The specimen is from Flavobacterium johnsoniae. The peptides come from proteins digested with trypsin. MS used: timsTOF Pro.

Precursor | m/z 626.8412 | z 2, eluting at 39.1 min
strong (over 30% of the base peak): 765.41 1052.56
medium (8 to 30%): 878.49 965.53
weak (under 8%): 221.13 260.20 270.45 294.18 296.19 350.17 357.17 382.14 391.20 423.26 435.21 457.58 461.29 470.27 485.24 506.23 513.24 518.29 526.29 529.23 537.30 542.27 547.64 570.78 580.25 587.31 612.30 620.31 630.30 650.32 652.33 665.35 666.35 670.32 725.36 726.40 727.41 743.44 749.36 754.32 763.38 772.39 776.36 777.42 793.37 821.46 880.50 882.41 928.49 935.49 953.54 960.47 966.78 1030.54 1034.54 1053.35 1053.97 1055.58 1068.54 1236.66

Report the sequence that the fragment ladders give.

The precursor m/z of 626.8412 at charge 2+ translates to a neutral mass of 1251.668 Da.

y series, reading in from the C-terminus, initial value water plus a proton (19.018):
y2 260.20: +241.18 = a gap that could be K + L/I
y3 423.26: +163.06 = Y
y4 537.30: +114.04 = N
y5 666.35: +129.05 = E
y6 765.41: +99.06 = V
y7 878.49: +113.08 = L/I
y8 965.53: +87.04 = S
y9 1052.56: +87.03 = S
Delta (MH+ - last y): 200.12 = a gap that could be L/I + S, or T + V

Sequence with mass gaps: [200.12 Da]SSLVENY[241.18 Da]. Each L may be isoleucine.

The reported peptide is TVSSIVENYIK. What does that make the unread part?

TV weighs 200.116, for the gap of 200.12.
IK weighs 241.179, for the gap of 241.18.
Its calculated mass is 1251.671 Da, and the precursor gives 1251.668.

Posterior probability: 99%
Peaks accounted for: y9 1052.56 | y6 765.41 | y8 965.53 | y7 878.49 | y5 666.35 | y4 537.30 | y9-H2O 1034.54 | int. NYI 391.20 | y3 423.26 | y2 260.20 | int. VENY 506.23 | b5-H2O 470.27